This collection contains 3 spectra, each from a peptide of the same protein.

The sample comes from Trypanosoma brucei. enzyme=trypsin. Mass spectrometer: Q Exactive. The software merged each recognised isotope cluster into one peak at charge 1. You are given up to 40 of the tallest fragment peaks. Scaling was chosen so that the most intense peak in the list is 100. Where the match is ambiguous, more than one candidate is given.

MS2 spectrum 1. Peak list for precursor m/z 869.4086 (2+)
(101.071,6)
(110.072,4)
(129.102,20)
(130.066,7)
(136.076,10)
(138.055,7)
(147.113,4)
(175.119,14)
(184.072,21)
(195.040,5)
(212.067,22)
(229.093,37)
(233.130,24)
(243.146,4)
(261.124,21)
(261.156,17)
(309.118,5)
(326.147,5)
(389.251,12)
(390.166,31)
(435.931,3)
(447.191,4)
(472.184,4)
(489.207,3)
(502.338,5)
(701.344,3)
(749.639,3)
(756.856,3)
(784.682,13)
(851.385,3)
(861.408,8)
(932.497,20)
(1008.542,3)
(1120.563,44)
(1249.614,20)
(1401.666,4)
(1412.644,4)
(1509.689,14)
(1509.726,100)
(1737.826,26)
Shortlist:
  NNPYEGMTAEEIKNK (99%)
Peak annotations: 129.102: y1-18, 136.076: imm Y, 147.113: y1, 212.067: b2-17, 229.093: b2, 233.130: int. PY-28, 243.146: y2-18, 261.124: int. PY, 261.156: y2, 309.118: b3-17, 326.147: b3, 389.251: y3, 390.166: int. PYE, 447.191: int. PYEG, 472.184: b4-17, 489.207: b4, 502.338: y4, 932.497: y8, 1120.563: y10, 1249.614: y11, 1509.726: y13

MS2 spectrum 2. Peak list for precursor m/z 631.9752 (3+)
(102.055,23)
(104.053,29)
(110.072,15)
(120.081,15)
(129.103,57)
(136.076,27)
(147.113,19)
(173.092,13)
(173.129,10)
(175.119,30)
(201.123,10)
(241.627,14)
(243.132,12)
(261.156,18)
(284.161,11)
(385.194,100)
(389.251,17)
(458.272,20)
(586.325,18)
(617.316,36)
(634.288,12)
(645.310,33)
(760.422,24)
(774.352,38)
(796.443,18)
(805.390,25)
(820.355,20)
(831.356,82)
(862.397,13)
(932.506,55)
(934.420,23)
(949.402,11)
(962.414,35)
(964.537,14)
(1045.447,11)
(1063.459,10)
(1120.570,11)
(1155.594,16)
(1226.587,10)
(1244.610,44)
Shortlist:
  RNNPYEGMTAEEIKNK (99%)
Peak annotations: 102.055: imm E, 104.053: imm M, 129.103: y1-18, 136.076: imm Y, 147.113: y1, 173.092: int. TA, 241.627: b4(2+), 243.132: int. EI, 261.156: y2, 385.194: b3, 389.251: y3, 617.316: a5, 645.310: b5, 760.422: y6, 774.352: b6, 932.506: y8, 934.420: a8, 962.414: b8, 1045.447: b9-18, 1063.459: b9, 1120.570: y10

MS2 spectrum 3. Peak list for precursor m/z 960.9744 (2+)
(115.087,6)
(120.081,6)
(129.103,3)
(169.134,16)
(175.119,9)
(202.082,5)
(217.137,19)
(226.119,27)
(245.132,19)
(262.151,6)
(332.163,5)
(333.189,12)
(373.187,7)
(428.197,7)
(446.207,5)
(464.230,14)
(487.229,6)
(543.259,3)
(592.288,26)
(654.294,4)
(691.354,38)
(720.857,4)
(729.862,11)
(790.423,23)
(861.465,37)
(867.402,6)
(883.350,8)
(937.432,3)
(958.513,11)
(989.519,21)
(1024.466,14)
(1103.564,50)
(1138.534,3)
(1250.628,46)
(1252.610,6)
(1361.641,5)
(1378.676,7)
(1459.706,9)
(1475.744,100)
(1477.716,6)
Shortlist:
  LMSNPQFNQAVVQMASR (99%)
Peak annotations: 120.081: imm F, 175.119: y1, 202.082: int. SN, 217.137: a2, 226.119: int. PQ, 245.132: b2, 262.151: y2, 332.163: b3, 333.189: y3, 373.187: int. PQF, 428.197: b4-18, 446.207: b4, 464.230: y4, 487.229: int. NPQF, 543.259: b5, 592.288: y5, 654.294: b6-17, 691.354: y6, 729.862: y13-17(2+), 790.423: y7, 861.465: y8, 989.519: y9, 1103.564: y10, 1250.628: y11, 1378.676: y12, 1475.744: y13

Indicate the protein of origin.
STI1 domain-containing protein (Tb06.4F7.320, Q585Z8).

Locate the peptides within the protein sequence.
RNNPYEGMTAEEIKNK (129-144), NNPYEGMTAEEIKNK (130-144), LMSNPQFNQAVVQMASR (295-311).

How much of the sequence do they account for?
33/416 residues (8%).